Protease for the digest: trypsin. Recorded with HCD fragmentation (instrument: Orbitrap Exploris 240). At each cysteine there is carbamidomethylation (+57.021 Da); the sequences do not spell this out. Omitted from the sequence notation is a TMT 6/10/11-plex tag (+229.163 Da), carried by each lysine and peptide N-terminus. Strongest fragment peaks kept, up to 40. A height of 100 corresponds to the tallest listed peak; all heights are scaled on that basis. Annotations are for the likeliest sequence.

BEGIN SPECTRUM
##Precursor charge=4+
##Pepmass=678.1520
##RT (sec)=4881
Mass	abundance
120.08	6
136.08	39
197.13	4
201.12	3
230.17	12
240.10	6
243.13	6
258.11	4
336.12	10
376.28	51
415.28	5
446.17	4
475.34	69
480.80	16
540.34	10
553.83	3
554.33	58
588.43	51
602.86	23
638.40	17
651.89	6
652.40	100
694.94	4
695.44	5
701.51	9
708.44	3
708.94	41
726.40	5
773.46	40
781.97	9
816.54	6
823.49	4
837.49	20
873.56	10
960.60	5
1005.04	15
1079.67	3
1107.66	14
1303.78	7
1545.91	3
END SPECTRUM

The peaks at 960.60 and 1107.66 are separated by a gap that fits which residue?
Taking the difference yields 147.06, in agreement with phenylalanine (F), residue mass 147.07.

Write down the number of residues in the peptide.
Its length is 17 residues.

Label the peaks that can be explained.
652.40 is b7++, 475.34 is y2+, 554.33 is b5++, 376.28 is y1+, 588.43 is y3+, 708.94 is b8++, 773.46 is b9++, 136.08 is immonium Y, 602.86 is b6++, 837.49 is b10++, 480.80 is b4++, 1005.04 is b13++, 1107.66 is b5+, 230.17 is whole tag, 873.56 is y6+, 336.12 is int(YGD), 701.51 is y4+, 1303.78 is b7+, 243.13 is int(IE), 816.54 is y5+, 240.10 is int(EQ-H2O), 120.08 is immonium F, 415.28 is b3++, 960.60 is b4+, 197.13 is int(PV), 258.11 is int(EQ), 1545.91 is b9+, 1079.67 is a5+

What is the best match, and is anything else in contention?
LKEMFPVIEQYGDILVK
Assignment confidence: 99%
Close rivals: none found